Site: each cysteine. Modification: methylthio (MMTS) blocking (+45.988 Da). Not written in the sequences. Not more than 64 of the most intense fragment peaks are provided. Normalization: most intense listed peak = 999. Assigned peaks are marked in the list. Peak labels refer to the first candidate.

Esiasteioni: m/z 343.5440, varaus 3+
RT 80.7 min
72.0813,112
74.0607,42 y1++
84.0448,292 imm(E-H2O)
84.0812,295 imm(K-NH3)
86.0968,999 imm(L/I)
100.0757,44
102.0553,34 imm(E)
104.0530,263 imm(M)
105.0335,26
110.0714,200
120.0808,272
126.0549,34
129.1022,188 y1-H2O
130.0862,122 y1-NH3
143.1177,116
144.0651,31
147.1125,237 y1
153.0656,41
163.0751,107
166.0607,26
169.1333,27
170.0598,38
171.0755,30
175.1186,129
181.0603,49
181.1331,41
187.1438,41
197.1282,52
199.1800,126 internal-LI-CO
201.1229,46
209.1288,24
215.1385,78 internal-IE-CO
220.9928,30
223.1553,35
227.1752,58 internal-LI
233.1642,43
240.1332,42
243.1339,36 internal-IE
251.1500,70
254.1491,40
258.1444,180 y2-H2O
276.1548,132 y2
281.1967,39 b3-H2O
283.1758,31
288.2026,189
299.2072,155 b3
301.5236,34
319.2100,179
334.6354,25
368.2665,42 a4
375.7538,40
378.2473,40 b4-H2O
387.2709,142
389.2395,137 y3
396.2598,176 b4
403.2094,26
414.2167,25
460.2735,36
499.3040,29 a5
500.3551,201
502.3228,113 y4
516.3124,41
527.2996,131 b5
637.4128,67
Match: KGIPMLIEK (0.99)
Monoisotopic mass: 1027.6100 Da | Precursor mass error: +0.2 ppm | Share of listed intensity explained: 59% | Organism: Saccharomyces cerevisiae | Stretches of unproven order: K1-I3

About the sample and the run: Species: Saccharomyces cerevisiae. The study tests an affinity resin built from a high-affinity ubiquitin-binding domain (OtUBD) for enriching ubiquitylated proteins from budding yeast lysates. One experiment compares OtUBD resin with a control resin under native and denaturing lysis. A second compares OtUBD-enriched ubiquitylomes of wild-type yeast with E3 ligase deletion strains (bre1Δ, pib1Δ) by label-free quantitation. Sample conditions: material: whole cell lysate, affinity pulldown eluate; medium: YPD; time: mid-exponential phase. The digesting enzyme was trypsin. What were the spectra measured on? Q Exactive.